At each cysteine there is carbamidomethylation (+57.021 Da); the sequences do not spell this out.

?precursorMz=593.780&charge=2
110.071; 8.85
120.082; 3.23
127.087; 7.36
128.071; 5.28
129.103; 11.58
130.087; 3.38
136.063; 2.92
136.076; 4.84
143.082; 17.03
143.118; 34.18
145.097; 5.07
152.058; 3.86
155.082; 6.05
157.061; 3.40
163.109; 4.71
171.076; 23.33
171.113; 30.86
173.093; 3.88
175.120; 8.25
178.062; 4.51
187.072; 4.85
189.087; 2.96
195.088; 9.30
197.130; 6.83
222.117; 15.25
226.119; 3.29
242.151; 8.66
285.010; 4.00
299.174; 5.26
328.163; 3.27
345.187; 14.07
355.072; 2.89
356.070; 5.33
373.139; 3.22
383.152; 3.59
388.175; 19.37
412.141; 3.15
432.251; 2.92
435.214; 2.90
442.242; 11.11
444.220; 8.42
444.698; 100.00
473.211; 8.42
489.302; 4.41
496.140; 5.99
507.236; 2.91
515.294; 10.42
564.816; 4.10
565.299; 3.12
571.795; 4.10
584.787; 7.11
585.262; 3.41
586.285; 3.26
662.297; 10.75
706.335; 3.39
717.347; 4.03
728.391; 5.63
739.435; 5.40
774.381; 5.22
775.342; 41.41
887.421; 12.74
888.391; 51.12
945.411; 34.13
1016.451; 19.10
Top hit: GLAGP[Oxidation]P[Oxidation]GM[Oxidation]P[Oxidation]GP[Oxidation]R
ID confidence: more likely than not, 75%
Not ruled out: none in contention
Assigned peaks:
110.071; 8.85 ?
120.082; 3.23 ?
127.087; 7.36 ?
128.071; 5.28 ?
129.103; 11.58 ?
130.087; 3.38 ?
136.063; 2.92 ?
136.076; 4.84 ?
143.082; 17.03 int GP[Oxidation]-CO
143.118; 34.18 a(2)
145.097; 5.07 ?
152.058; 3.86 ?
155.082; 6.05 ?
157.061; 3.40 ?
163.109; 4.71 ?
171.076; 23.33 int GP[Oxidation]
171.113; 30.86 b(2)
173.093; 3.88 ?
175.120; 8.25 y(1)
178.062; 4.51 ?
187.072; 4.85 ?
189.087; 2.96 ?
195.088; 9.30 ?
197.130; 6.83 ?
222.117; 15.25 ?
226.119; 3.29 ?
242.151; 8.66 b(3)
285.010; 4.00 ?
299.174; 5.26 b(4)
328.163; 3.27 y(3)-NH3
345.187; 14.07 y(3)
355.072; 2.89 ?
356.070; 5.33 ?
373.139; 3.22 ?
383.152; 3.59 ?
388.175; 19.37 y(7) 2+
412.141; 3.15 ?
432.251; 2.92 ?
435.214; 2.90 ?
442.242; 11.11 ?
444.220; 8.42 ?
444.698; 100.00 y(8) 2+
473.211; 8.42 y(9) 2+
489.302; 4.41 ?
496.140; 5.99 ?
507.236; 2.91 ?
515.294; 10.42 ?
564.816; 4.10 ?
565.299; 3.12 ?
571.795; 4.10 ?
584.787; 7.11 ?
585.262; 3.41 parent-NH3 2+
586.285; 3.26 ?
662.297; 10.75 y(6)
706.335; 3.39 ?
717.347; 4.03 ?
728.391; 5.63 ?
739.435; 5.40 ?
774.381; 5.22 ?
775.342; 41.41 y(7)
887.421; 12.74 ?
888.391; 51.12 y(8)
945.411; 34.13 y(9)
1016.451; 19.10 y(10)

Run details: The material is from Homo sapiens. The enzyme used for digestion was trypsin. Fragment spectra were generated by HCD and measured on Orbitrap Exploris 480.